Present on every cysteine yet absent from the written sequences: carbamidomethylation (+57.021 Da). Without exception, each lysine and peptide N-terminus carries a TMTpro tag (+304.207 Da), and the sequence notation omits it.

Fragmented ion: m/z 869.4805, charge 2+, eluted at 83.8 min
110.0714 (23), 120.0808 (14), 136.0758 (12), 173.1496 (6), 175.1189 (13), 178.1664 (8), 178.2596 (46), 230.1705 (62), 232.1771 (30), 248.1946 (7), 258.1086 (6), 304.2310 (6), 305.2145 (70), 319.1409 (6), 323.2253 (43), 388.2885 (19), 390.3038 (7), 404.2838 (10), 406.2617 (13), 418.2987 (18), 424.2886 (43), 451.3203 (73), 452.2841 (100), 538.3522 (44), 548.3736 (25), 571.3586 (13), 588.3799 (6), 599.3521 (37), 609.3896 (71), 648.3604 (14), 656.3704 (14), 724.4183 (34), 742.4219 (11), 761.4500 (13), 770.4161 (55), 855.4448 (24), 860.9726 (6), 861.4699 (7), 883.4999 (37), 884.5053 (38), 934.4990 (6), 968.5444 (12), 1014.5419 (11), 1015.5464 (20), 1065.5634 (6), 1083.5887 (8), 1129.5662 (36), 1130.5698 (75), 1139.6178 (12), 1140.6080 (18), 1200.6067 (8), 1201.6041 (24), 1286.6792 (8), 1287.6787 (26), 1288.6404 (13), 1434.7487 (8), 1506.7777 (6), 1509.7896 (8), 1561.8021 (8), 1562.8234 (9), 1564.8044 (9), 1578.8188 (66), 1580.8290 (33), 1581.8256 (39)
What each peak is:
451.3203 y1 +K
538.3522 y2 +S
609.3896 y3 +A
724.4183 y4 +D
968.5444 y6 +LM
1286.6792 y9 +FGN
452.2841 b1 +F
599.3521 b2 +F
656.3704 b3 +G
770.4161 b4 +N
883.4999 b5 +L
1014.5419 b6 +M
1129.5662 b7 +D
1200.6067 b8 +A
1065.5634 y7-NH3
424.2886 a1
571.3586 a2
742.4219 a4
860.9726 parent-NH3++
319.1409 internal FGN
120.0808 imm. F
305.2145 whole tag
861.4699 parent-NH3++ 13C
884.5053 b5 13C
Best match: FFGNLMDASK (confident, 99%)
Modifications: only the fixed ones
Chemical formula: C67[13C]14H126N14[15N]4O21S
Monoisotopic mass: 1736.9417 Da
Matched intensity: 49%
Cleavages seen: 9 of 9
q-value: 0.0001
Source protein: Phosphoglucomutase-1 (Pgm1, Q9D0F9)
Position in protein: 361-370
Stretches of unproven order: none

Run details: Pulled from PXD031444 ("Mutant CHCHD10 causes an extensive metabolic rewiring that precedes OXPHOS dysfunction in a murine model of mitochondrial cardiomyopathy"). Derived from Mus musculus. Conditions of this sample: material: heart. The proteins had been digested by trypsin. Peptides were fragmented with HCD and the spectra were recorded on Orbitrap Fusion Lumos.